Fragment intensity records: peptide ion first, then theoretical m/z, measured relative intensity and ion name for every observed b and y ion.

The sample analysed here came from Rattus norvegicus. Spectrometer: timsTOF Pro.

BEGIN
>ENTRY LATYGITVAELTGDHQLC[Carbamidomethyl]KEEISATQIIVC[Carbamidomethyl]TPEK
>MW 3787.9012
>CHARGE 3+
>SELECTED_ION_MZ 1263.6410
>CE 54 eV
m/z intensidad asignación
619.34 725 b6
634.29 105 y5
720.39 105 b7
733.35 683 y6
819.46 421 b8
846.44 694 y7
1087.58 641 y9
1165.57 641 b21^2
1222.11 494 b22^2
1265.63 999 b23^2
1346.70 368 y12
END

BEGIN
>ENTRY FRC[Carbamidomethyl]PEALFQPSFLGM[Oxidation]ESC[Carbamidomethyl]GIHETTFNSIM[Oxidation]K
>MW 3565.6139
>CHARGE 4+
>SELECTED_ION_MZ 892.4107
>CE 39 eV
m/z intensidad asignación
381.17 439 b6^2
437.72 533 b7^2
511.25 999 b8^2
575.28 756 b9^2
623.81 466 b10^2
690.30 398 b5
761.34 297 b6
777.36 419 y13^2
797.40 446 b13^2
820.87 391 y14^2
825.91 446 b14^2
874.42 419 b7
885.40 364 y15^2
957.47 763 y8
958.91 533 y16^2
987.42 419 y17^2
1021.49 230 b8
1043.97 513 y18^2
1086.51 310 y9
1117.50 378 y19^2
1149.55 371 b9
1209.54 344 y21^2
1223.57 472 y10
1246.60 67 b10
1273.57 310 y22^2
END

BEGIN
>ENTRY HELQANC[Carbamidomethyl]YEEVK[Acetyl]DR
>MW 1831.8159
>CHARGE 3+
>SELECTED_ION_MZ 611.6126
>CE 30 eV
m/z intensidad asignación
267.11 138 b2
290.15 131 y2
290.15 64 b5^2
344.68 134 y5^2
347.17 161 b6^2
380.19 214 b3
409.21 144 y6^2
427.18 404 b7^2
460.25 461 y3
490.74 169 y7^2
508.25 513 b4
508.72 147 b8^2
559.32 480 y4
570.75 191 y8^2
573.24 213 b9^2
579.29 310 b5
627.77 128 y9^2
637.76 152 b10^2
663.29 93 y10^2
687.29 100 b11^2
688.36 999 y5
693.33 528 b6
727.32 91 y11^2
783.86 97 y12^2
817.41 861 y6
853.36 595 b7
980.47 325 y7
1016.43 219 b8
1140.50 152 y8
1145.47 90 b9
1274.51 64 b10
1373.58 114 b11
END

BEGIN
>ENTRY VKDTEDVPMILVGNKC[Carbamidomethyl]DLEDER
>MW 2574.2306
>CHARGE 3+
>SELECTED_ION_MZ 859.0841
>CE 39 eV
m/z intensidad asignación
304.16 913 y2
343.20 695 b3
444.25 856 b4
573.29 266 b5
589.76 609 y9^2
670.86 428 b12^2
688.31 504 b6
724.35 523 y12^2
787.38 495 b7
894.93 999 y15^2
900.46 619 b16^2
944.47 619 y16^2
957.97 257 b17^2
1001.98 219 y17^2
1015.48 333 b9
1066.50 466 y18^2
1128.56 314 b10
1136.55 875 b20^2
1174.54 771 y20^2
1178.51 428 y9
1201.07 609 b21^2
1235.53 238 y10
END

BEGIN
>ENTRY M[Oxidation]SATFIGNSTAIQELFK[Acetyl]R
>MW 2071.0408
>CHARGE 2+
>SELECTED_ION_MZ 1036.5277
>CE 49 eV
m/z intensidad asignación
235.07 233 b2
306.11 470 b3
345.22 509 y2
407.16 771 b4
492.29 694 y3
554.23 529 b5
605.38 984 y4
667.31 999 b6
724.33 369 b7
734.42 664 y5
838.38 238 b8
862.48 897 y6
925.41 349 b9
975.56 369 y7
1026.46 310 b10
1046.60 330 y8
1097.49 281 b11
1147.65 335 y9
1210.58 262 b12
1234.68 291 y10
1338.64 107 b13
1348.72 325 y11
1405.74 388 y12
1518.83 247 y13
1665.90 383 y14
END

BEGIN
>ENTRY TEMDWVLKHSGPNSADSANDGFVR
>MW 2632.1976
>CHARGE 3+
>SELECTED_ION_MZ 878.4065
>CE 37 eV
m/z intensidad asignación
477.16 445 b4
478.28 481 y4
614.29 561 b10^2
663.24 387 b5
675.31 576 y13^2
703.82 868 y14^2
747.33 241 y15^2
762.31 233 b6
827.39 678 b15^2
865.42 270 y8
879.91 270 y17^2
884.90 343 b16^2
936.45 481 y18^2
980.44 561 y9
985.99 999 y19^2
1079.03 452 y20^2
1136.54 467 y21^2
1227.58 160 b10
END

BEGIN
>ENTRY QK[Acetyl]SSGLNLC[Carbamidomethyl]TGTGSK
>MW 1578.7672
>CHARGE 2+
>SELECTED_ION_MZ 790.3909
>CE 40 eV
m/z intensidad asignación
291.17 132 y3
299.17 329 b2
386.20 126 b3
392.21 292 y4
449.24 380 y5
473.24 114 b4
530.26 193 b5
550.28 601 y6
643.34 45 b6
710.31 924 y7
757.38 104 b7
823.40 765 y8
870.47 114 b8
937.44 999 y9
1030.50 169 b9
1050.52 39 y10
1107.55 221 y11
1131.55 144 b10
1194.58 132 y12
1281.61 272 y13
1346.64 93 b13
1451.72 106 y14
END

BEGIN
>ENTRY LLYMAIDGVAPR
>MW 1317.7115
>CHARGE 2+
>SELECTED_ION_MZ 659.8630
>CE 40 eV
m/z intensidad asignación
390.24 977 b3
499.30 954 y5
592.32 932 b5
614.33 314 y6
727.41 719 y7
798.45 999 y8
929.49 786 y9
1092.55 707 y10
END

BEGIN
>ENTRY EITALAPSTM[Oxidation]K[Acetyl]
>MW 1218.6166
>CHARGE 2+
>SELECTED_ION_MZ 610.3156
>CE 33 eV
m/z intensidad asignación
336.16 219 y2
344.18 237 b3
415.22 320 b4
437.21 139 y3
524.24 222 y4
528.30 230 b5
599.34 173 b6
621.29 999 y5
692.33 596 y6
783.42 126 b8
805.41 232 y7
876.45 227 y8
977.50 54 y9
END

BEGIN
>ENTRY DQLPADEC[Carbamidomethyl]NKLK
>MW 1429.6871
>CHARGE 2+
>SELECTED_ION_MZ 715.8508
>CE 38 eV
m/z intensidad asignación
244.09 867 b2
357.18 999 b3
388.29 659 y3
502.33 565 y4
525.27 980 b5
662.37 980 y5
791.41 547 y6
977.47 556 y8
1074.52 763 y9
END

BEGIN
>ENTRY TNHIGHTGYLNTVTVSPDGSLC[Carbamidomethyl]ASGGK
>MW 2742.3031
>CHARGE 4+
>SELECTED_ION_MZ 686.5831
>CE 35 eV
m/z intensidad asignación
261.16 380 y3
348.19 349 y4
353.16 411 b3
419.22 225 y5
466.24 181 b4
491.23 491 b9^2
523.26 239 b5
524.74 999 y11^2
547.77 455 b10^2
568.26 508 y12^2
579.26 601 y6
604.79 756 b11^2
655.32 411 b12^2
660.32 367 b6
692.34 615 y7
704.85 460 b13^2
755.38 331 b14^2
761.37 221 b7
779.37 243 y8
818.39 327 b8
836.39 592 y9
848.43 349 b16^2
951.42 393 y10
981.45 234 b9
1048.47 707 y11
1094.54 168 b10
1135.50 164 y12
1335.62 159 y14
END

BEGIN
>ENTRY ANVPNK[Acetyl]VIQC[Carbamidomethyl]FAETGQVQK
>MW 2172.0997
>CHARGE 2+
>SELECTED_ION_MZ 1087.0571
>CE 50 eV
m/z intensidad asignación
285.16 852 b3
374.24 823 y3
382.21 529 b4
502.30 392 y4
559.32 294 y5
660.37 685 y6
666.36 588 b6
765.43 852 b7
789.41 598 y7
860.45 852 y8
878.51 999 b8
1006.57 441 b9
1007.52 108 y9
1167.55 255 y10
1295.60 372 y11
1313.67 196 b11
1408.69 441 y12
1507.76 333 y13
END

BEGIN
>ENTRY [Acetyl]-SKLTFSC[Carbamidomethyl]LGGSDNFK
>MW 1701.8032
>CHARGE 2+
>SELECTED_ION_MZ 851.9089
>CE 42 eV
m/z intensidad asignación
258.14 999 b2
294.18 346 y2
371.23 618 b3
408.22 524 y3
472.28 400 b4
523.25 267 y4
610.28 440 y5
619.34 119 b5
667.30 371 y6
706.38 203 b6
724.33 851 y7
837.41 500 y8
979.49 99 b8
997.44 495 y9
1036.51 267 b9
1084.47 396 y10
1093.53 45 b10
1180.57 228 b11
1231.54 208 y11
1332.59 307 y12
1445.67 139 y13
END